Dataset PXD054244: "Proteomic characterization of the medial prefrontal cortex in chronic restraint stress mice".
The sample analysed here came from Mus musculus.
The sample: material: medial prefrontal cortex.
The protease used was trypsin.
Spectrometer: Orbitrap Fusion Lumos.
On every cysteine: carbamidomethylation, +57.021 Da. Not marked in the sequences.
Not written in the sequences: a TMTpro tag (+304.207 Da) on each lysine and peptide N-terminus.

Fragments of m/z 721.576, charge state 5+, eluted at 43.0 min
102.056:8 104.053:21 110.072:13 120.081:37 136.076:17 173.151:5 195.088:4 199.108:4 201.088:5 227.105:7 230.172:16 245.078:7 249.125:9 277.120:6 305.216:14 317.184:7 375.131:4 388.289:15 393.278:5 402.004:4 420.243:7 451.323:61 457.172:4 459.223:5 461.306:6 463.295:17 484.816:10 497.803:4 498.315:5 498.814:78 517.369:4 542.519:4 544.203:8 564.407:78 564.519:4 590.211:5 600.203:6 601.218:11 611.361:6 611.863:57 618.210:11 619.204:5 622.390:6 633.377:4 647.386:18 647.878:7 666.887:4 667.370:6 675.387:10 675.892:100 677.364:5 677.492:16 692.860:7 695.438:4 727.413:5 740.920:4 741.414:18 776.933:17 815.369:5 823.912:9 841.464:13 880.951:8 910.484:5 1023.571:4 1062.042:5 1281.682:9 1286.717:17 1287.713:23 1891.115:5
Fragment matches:
b8++: 675.892
b4++: 498.814
b6++: 611.863
imm F: 120.081
imm M: 104.053
b9++: 741.414
b7++: 647.386
b3++: 463.295
imm Y: 136.076
b10++: 776.933
whole tag: 305.216
b11++: 841.464
imm H: 110.072
y6+: 601.218
y12++: 823.912
y5+: 544.203
imm E: 102.056
y10++: 692.860
DE internal: 245.078
PE internal: 227.105
EA internal: 201.088
y16++: 1062.042
b8-H2O++: 666.887
GH internal: 195.088
PE-CO internal: 199.108
Interpretation: KMGAPEAGMAEYLFDKHTLGHGDES
Conf.: firm
Elemental formula: C140[13C]21H250N34[15N]6O48S2
Monoisotopic mass: 3602.8319 Da
Intensity explained: 53%
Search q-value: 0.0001
Protein's organism: Mus musculus
Precursor neutral mass: 3602.844 Da
Order not fixed by the main ion series: K1-G3, P5-E6, Y12-L13, F14-D15, K16-L19, H21-S25